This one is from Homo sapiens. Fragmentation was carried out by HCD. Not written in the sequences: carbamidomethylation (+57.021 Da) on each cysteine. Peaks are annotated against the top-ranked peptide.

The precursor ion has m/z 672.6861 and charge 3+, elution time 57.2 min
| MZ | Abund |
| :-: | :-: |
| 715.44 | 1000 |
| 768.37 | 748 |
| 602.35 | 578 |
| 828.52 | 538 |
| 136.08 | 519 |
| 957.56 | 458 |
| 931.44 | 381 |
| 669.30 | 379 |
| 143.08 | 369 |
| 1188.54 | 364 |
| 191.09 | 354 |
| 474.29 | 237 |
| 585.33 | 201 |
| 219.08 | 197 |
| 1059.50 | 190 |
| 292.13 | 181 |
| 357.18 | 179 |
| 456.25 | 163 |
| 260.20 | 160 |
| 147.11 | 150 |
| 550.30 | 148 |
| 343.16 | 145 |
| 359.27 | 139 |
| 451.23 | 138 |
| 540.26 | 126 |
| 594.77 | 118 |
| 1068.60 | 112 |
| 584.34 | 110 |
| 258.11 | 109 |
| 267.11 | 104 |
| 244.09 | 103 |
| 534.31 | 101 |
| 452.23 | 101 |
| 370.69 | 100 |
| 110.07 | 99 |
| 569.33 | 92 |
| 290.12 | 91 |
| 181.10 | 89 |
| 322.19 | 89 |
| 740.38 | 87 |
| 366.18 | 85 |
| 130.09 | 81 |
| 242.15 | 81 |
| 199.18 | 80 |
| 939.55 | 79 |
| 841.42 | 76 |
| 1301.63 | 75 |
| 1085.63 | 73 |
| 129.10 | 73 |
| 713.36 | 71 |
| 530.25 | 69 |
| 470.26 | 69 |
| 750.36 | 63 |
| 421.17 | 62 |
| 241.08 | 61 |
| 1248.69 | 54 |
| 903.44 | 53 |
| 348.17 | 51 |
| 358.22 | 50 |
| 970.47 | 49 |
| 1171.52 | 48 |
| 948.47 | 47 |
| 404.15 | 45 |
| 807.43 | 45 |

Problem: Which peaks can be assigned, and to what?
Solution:
y1	147.11
y2	260.20
y3	359.27
y4	474.29
y5	602.35
y6	715.44
y6++	358.22
y7	828.52
y8	957.56
y9	1085.63
y10	1248.69
y13++	807.43
b2	219.08
b3	290.12
b5	540.26
b6	669.30
b7	768.37
b8	931.44
b9	1059.50
b9++	530.25
b10	1188.54
b10++	594.77
b11	1301.63
y1-H2O	129.10
y1-NH3	130.09
y5-H2O	584.34
y5-NH3	585.33
y8-H2O	939.55
y9-NH3	1068.60
y9-H2O++	534.31
b7-H2O	750.36
b10-NH3	1171.52
a2	191.09
a7	740.38
a8	903.44
IQ internal	242.15
QD internal	244.09
QE internal	258.11
HE internal	267.11
YQ internal	292.13
AIH internal	322.19
QDV internal	343.16
HEV-H2O internal	348.17
IQD internal	357.18
HEV internal	366.18
YQE internal	421.17
AIHE internal	451.23
IQDV internal	456.25
LIQD internal	470.26
immonium H	110.07
immonium Y	136.08

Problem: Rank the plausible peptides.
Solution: SMAIHEVYQELIQDVLK (0.99)

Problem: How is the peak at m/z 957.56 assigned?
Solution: The ion y8 gives the peak at m/z 957.56; it corresponds to the last 8 residues (ELIQDVLK), charge 1+.

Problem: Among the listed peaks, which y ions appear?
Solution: y1, y2, y3, y4, y5, y6, y7, y8, y9, y10 and y13.